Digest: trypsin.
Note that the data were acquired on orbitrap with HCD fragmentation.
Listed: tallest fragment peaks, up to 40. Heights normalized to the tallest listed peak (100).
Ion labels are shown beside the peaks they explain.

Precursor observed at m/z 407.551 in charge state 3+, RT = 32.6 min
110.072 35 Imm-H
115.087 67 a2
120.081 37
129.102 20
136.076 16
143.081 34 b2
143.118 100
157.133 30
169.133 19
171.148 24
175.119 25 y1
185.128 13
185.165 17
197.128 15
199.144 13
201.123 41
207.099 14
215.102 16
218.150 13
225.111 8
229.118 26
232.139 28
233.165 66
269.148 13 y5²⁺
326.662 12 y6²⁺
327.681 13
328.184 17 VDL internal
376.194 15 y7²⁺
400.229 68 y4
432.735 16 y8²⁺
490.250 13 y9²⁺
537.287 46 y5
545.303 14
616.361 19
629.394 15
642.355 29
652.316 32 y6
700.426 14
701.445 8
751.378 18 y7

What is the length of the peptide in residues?
Residue count: 12.

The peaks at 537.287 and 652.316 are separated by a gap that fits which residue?
Spacing 115.029 -> aspartate (D), residue mass 115.027.

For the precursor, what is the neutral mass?
1219.631 Da, found by subtracting 1.00728 from the m/z and multiplying the difference by 3.

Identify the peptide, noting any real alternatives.
* AAVDLVDHPGAR (confidence 99%)

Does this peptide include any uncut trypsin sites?
No.

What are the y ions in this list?
y1, y4, y5, y6, y7, y8 and y9.

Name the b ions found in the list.
b2.